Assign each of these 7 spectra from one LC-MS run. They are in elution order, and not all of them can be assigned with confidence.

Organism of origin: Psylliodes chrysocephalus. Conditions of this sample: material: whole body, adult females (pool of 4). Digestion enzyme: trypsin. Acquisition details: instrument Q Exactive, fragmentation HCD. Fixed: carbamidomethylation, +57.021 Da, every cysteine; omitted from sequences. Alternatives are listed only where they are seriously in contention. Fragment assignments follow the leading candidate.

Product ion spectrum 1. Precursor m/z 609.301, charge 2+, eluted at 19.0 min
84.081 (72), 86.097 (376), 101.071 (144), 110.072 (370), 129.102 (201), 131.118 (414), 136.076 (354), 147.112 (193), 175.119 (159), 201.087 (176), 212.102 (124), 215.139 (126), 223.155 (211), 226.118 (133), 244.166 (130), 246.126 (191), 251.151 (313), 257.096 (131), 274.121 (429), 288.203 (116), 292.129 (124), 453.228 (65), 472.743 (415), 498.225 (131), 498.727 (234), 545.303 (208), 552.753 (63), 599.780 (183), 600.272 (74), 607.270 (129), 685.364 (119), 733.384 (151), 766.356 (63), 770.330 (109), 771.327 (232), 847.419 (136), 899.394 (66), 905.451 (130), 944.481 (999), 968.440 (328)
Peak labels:
- 175.119: y1 +R
- 288.203: y2 +I
- 545.303: y5 +GAE
- 733.384: y7 +ST
- 847.419: y8 +N
- 944.481: y9 +P
- 472.743: y9++
- 552.753: y10++ +C
- 274.121: b2 +LC
- 246.126: a2
- 86.097: immonium L/I
Sequence: LCPNSTGAEIR
Probability: 0.98

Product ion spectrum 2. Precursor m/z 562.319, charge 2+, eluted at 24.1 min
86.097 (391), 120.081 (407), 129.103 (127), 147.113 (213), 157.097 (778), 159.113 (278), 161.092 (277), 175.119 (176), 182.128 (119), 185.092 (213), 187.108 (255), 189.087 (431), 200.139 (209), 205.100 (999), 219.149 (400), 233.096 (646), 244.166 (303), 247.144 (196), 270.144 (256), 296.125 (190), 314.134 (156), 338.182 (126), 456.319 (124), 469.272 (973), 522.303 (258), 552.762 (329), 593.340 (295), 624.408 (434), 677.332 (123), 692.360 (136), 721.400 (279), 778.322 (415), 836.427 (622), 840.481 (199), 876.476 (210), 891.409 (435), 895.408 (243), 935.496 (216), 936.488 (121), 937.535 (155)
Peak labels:
- 147.113: y1 +K
- 456.319: y4 +PVI
- 624.408: y6 +PA
- 840.481: y8 +SE
- 937.535: y9 +P
- 469.272: y9++
- 187.108: b2 +VS
- 129.103: y1-H2O
- 159.113: a2
- 296.125: int. PSE-H2O
- 314.134: int. PSE
- 86.097: immonium L/I
Sequence: VSPSEPAPVIK
Probability: 0.75
Not ruled out: other (0.25)
Probably co-isolated: TSVDQAALYR (2+, m/z 562.29): y1 175.119, b2 189.087, y2 338.182, y4 522.303, y5 593.340, y6 721.400, y7 836.427, y8 935.496

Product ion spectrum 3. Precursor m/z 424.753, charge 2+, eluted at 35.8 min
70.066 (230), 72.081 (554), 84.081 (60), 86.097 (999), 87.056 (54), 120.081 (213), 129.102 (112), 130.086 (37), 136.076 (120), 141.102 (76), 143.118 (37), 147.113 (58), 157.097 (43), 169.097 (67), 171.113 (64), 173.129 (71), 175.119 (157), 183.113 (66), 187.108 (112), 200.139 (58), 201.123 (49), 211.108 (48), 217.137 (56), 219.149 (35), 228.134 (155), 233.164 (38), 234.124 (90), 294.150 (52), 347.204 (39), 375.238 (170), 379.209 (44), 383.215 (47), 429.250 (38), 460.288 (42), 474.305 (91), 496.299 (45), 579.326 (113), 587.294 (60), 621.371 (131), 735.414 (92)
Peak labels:
- 175.119: y1 +R
- 375.238: y3 +LS
- 474.305: y4 +V
- 621.371: y5 +F
- 735.414: y6 +N
- 228.134: b2 +IN
- 211.108: b2-NH3
- 200.139: a2
- 173.129: int. LS-CO
- 183.113: int. LS-H2O
- 201.123: int. LS
- 72.081: immonium V
- 86.097: immonium L/I
- 87.056: immonium N
- 120.081: immonium F
Sequence: INFVLSR
Probability: 0.85
Not ruled out: other (0.15)

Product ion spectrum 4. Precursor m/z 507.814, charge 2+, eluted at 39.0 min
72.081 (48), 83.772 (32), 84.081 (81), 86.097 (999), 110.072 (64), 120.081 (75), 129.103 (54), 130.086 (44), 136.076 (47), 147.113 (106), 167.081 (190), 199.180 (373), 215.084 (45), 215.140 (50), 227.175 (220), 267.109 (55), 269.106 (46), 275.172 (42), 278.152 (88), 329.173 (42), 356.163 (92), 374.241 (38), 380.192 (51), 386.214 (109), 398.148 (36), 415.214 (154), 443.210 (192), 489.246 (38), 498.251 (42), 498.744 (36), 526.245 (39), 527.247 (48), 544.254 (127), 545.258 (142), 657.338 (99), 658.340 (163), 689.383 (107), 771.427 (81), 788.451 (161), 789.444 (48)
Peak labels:
- 147.113: y1 +K
- 275.172: y2 +Q
- 374.241: y3 +V
- 689.383: y6 +SDI
- 788.451: y7 +V
- 227.175: b2 +LL
- 129.103: y1-H2O
- 130.086: y1-NH3
- 771.427: y7-NH3
- 386.214: y7-NH3++
- 199.180: a2
- 72.081: immonium V
- 84.081: immonium K-NH3
- 86.097: immonium L/I
Sequence: LLVSDIVQK
Probability: 0.45
Not ruled out: LIVSEVVQK (0.40); other (0.15)
The evidence is split between these peptides.

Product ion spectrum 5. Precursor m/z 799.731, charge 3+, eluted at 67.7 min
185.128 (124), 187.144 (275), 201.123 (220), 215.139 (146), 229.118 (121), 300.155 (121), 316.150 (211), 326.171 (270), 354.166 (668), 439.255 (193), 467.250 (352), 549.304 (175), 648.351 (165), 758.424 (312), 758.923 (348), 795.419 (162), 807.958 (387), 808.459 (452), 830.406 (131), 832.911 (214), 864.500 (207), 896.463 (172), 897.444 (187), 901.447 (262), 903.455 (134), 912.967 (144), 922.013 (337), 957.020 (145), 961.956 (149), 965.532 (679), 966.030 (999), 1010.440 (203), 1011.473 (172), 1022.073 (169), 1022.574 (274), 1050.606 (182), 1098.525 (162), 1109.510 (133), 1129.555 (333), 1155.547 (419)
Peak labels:
- 912.967: y16++
- 185.128: b2 +IA
- 758.424: y6-H2O
- 1098.525: y19-NH3++
Sequence: IAECVEAIDIGSDTFCSLIRK
Probability: 0.55
Not ruled out: other (0.45)

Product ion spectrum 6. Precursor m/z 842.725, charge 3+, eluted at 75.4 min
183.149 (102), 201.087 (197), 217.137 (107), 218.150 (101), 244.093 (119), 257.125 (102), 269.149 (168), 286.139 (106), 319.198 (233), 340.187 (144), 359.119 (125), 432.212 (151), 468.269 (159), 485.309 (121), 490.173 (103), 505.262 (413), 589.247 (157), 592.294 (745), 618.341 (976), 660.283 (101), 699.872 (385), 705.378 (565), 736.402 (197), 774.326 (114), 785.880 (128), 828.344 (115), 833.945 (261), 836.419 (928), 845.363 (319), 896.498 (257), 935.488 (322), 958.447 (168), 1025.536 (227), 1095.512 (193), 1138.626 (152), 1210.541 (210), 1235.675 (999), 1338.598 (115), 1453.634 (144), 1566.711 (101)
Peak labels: none
Sequence: none found

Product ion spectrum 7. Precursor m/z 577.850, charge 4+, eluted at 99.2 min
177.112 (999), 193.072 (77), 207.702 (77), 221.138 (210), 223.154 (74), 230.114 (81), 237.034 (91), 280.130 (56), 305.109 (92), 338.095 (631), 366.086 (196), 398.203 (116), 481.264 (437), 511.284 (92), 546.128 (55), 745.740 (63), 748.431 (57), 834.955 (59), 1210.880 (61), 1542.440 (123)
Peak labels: none
Sequence: none found